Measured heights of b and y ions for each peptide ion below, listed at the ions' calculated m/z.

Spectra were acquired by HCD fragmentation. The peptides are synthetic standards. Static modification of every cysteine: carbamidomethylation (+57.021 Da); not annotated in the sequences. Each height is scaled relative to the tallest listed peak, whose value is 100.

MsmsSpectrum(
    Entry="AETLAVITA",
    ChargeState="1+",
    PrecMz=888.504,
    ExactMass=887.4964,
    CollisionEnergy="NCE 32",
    data=[(191.103,14,"y2"),(201.087,24,"b2"),(302.135,61,"b3"),(304.187,6,"y3"),(415.219,50,"b4"),(486.256,100,"b5"),(585.324,51,"b6"),(698.408,5,"b7"),(799.456,2,"b8")]
)

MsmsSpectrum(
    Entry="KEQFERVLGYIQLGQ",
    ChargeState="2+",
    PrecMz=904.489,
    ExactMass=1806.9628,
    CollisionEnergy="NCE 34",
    data=[(147.076,71,"y1"),(204.098,83,"y2"),(258.145,7,"b2"),(317.182,30,"y3"),(386.203,8,"b3"),(445.241,16,"y4"),(459.246,3,"b7++"),(515.788,9,"b8++"),(533.272,3,"b4"),(544.298,20,"b9++"),(558.325,5,"y5"),(625.830,100,"b10++"),(662.314,3,"b5"),(682.372,59,"b11++"),(746.401,69,"b12++"),(802.943,12,"b13++"),(818.416,20,"b6"),(831.454,12,"b14++"),(917.484,15,"b7"),(1030.568,32,"b8"),(1087.589,24,"b9"),(1146.663,6,"y10"),(1250.653,53,"b10"),(1275.706,3,"y11"),(1363.737,41,"b11"),(1422.774,5,"y12"),(1491.795,17,"b12"),(1550.833,3,"y13")]
)

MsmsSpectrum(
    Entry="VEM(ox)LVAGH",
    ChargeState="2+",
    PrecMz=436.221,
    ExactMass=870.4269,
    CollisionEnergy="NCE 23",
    data=[(156.077,15,"y1"),(213.098,15,"y2"),(229.118,68,"b2"),(284.135,46,"y3"),(322.165,31,"y6++"),(376.154,35,"b3"),(383.204,43,"y4"),(386.687,35,"y7++"),(489.238,13,"b4"),(496.288,51,"y5"),(588.306,5,"b5"),(643.323,100,"y6"),(659.343,1,"b6"),(716.365,1,"b7"),(772.366,23,"y7")]
)

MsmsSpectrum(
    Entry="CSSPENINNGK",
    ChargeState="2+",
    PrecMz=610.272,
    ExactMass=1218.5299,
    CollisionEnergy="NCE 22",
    data=[(248.070,47,"b2"),(335.102,45,"b3"),(432.220,10,"y4"),(443.225,13,"y8++"),(486.741,10,"y9++"),(545.304,8,"y5"),(885.442,100,"y8"),(972.474,55,"y9")]
)

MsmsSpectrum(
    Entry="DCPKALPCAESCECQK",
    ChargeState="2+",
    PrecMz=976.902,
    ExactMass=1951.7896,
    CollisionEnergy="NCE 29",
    data=[(275.171,1,"y2"),(276.065,6,"b2"),(435.202,5,"y3"),(501.213,4,"b4"),(564.245,2,"y4"),(572.250,26,"b5"),(634.739,2,"y10++"),(685.334,35,"b6"),(691.281,1,"y11++"),(724.275,4,"y5"),(790.847,3,"y13++"),(811.307,9,"y6"),(839.373,44,"y14++"),(919.389,22,"y15++"),(940.350,3,"y7"),(942.417,2,"b8"),(1011.387,4,"y8"),(1142.497,2,"b10"),(1171.418,3,"y9"),(1229.529,1,"b11"),(1268.470,100,"y10"),(1381.554,23,"y11"),(1452.592,16,"y12"),(1518.602,2,"b13"),(1580.687,1,"y13"),(1677.739,3,"y14"),(1678.633,3,"b14"),(1806.691,1,"b15")]
)

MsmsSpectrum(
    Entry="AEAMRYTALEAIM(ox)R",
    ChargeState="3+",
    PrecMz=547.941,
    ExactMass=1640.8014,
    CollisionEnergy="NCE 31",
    data=[(175.119,24,"y1"),(201.087,44,"b2"),(218.123,4,"y3++"),(253.641,4,"y4++"),(272.124,6,"b3"),(322.154,15,"y2"),(374.705,6,"y6++"),(412.192,6,"b7++"),(435.238,22,"y3"),(447.711,4,"b8++"),(506.276,56,"y4"),(559.266,4,"b5"),(620.329,6,"y10++"),(635.318,61,"y5"),(685.850,19,"y11++"),(721.368,100,"y12++"),(748.402,19,"y6"),(785.889,17,"y13++"),(819.439,9,"y7"),(823.377,17,"b7"),(894.414,59,"b8"),(1007.498,17,"b9")]
)

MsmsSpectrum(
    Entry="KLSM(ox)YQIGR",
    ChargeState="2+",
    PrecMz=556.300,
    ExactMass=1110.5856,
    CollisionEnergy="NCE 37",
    data=[(175.119,40,"y1"),(232.140,44,"y2"),(242.186,48,"b2"),(329.218,12,"b3"),(345.224,36,"y3"),(473.283,40,"y4"),(636.346,96,"y5"),(783.382,16,"y6"),(870.414,100,"y7"),(983.498,36,"y8")]
)

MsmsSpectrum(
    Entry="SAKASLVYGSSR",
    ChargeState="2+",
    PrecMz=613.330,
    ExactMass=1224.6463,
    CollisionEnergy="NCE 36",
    data=[(159.076,6,"b2"),(175.119,7,"y1"),(262.151,2,"y2"),(287.171,7,"b3"),(349.183,2,"y3"),(358.208,28,"b4"),(406.204,15,"y4"),(445.241,6,"b5"),(534.296,16,"y10++"),(558.325,3,"b6"),(569.268,39,"y5"),(569.814,1,"y11++"),(657.393,2,"b7"),(668.336,42,"y6"),(781.420,27,"y7"),(868.452,92,"y8"),(939.489,100,"y9"),(1067.584,9,"y10")]
)

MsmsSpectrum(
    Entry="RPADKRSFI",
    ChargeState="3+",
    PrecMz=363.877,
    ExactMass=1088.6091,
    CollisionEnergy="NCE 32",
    data=[(132.102,40,"y1"),(254.161,16,"b2"),(279.170,4,"y2"),(325.198,17,"b3"),(325.703,11,"y5++"),(362.714,19,"b6++"),(406.230,21,"b7++"),(440.225,100,"b4"),(467.261,5,"y8++"),(479.764,25,"b8++"),(522.303,17,"y4"),(568.320,6,"b5"),(650.398,15,"y5"),(765.425,5,"y6"),(836.462,6,"y7"),(933.515,3,"y8")]
)

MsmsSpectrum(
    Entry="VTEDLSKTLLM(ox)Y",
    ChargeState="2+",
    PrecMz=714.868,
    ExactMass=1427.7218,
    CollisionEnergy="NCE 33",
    data=[(182.081,32,"y1"),(201.123,98,"b2"),(329.117,100,"y2"),(330.166,42,"b3"),(442.201,23,"y3"),(445.193,40,"b4"),(494.271,2,"b9++"),(555.285,7,"y4"),(558.277,10,"b5"),(624.331,5,"b11++"),(645.309,5,"b6"),(656.332,17,"y5"),(773.404,6,"b7"),(784.427,23,"y6"),(871.459,66,"y7"),(874.452,19,"b8"),(984.543,30,"y8"),(987.536,22,"b9"),(1099.570,31,"y9"),(1100.620,27,"b10"),(1228.613,29,"y10"),(1247.655,2,"b11"),(1329.661,9,"y11")]
)